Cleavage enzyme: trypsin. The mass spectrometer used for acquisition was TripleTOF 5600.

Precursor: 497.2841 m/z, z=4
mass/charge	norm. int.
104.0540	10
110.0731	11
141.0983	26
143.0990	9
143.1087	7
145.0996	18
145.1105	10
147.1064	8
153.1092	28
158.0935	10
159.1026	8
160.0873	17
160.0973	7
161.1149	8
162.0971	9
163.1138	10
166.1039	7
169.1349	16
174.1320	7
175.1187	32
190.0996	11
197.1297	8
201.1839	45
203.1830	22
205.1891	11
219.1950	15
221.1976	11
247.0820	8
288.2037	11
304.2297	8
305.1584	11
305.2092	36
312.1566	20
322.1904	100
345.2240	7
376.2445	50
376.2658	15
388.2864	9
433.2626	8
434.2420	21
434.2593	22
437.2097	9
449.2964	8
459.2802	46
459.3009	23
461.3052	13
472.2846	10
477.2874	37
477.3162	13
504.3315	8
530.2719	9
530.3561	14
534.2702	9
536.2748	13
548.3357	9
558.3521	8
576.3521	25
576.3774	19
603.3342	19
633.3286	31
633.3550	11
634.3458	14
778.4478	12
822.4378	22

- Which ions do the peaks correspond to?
    175.1187 y1 +R
  322.1904 y2 +F
  437.2097 y3 +D
  536.2748 y4 +V
  633.3286 y5 +P
  376.2445 b1 +[iTRAQ8plex]-A
  477.2874 b2 +T
  576.3521 b3 +V
  822.4378 b5 +MD
  158.0935 y1-NH3
  305.1584 y2-NH3
  459.2802 b2-H2O
  558.3521 b3-H2O
  449.2964 a2
  104.0540 immonium M
  305.2092 intact tag

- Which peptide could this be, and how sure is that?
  {"[iTRAQ8plex]-ATVMDVK[iTRAQ8plex]PVDFR": 0.99}

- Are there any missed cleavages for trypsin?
  There are none.

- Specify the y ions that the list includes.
  y1, y2, y3, y4 and y5.